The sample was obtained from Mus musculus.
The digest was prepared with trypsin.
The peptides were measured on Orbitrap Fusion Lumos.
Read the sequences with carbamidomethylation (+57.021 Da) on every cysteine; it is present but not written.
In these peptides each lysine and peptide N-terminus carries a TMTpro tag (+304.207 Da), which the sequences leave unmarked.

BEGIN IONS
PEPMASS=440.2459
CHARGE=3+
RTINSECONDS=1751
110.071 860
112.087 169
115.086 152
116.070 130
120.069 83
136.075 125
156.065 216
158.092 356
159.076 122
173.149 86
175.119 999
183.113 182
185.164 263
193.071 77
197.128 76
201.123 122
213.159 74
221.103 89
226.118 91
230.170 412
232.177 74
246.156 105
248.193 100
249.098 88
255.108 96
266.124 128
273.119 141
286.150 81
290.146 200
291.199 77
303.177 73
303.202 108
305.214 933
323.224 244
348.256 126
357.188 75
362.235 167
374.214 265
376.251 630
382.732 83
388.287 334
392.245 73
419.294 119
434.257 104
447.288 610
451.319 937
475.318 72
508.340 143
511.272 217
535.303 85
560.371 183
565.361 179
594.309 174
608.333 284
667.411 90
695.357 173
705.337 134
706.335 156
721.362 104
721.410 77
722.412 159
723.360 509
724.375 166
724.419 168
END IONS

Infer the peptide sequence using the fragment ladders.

The neutral mass calculated from the precursor m/z 440.2459 and charge 3+ is 1317.716 Da.

y series from the C-terminal end, starting value H2O + H+ (19.018):
y1 175.119: +156.101 = R
y2 246.156: +71.037 = A
y3 374.214: +128.058 = Q
y4 511.272: +137.058 = H
Going from the last y ion to the whole peptide (MH+): 807.45 = a gap, left open

In the b series, reading runs from the N-terminus and begins at a proton (1.007):
b1 376.251: +375.244 = A with the terminal +304.21
b2 447.288: +71.037 = A
b3 560.371: +113.083 = L/I

From b 560.371, y 511.272 and the neutral mass: 248.09 = perhaps M(+15.99) + T (order unknown)

Result: AAL<248.09>HQAR, incomplete where a mass is shown. Leu and Ile weigh the same, so both are written L.

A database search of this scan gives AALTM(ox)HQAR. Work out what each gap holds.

TM(ox) weighs 248.083, for the gap of 248.09.
Its calculated mass is 1317.715 Da, and the precursor gives 1317.716.

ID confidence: 99%
Peak assignments: [(110.071, "imm. H"), (112.087, "imm. R-NH3"), (158.092, "y1-NH3"), (175.119, "y1"), (246.156, "y2"), (305.214, "tag ion"), (348.256, "a1"), (357.188, "y3-NH3"), (374.214, "y3"), (376.251, "b1"), (419.294, "a2"), (447.288, "b2"), (511.272, "y4"), (560.371, "b3"), (594.309, "y5-CH4SO"), (695.357, "y6-CH4SO")]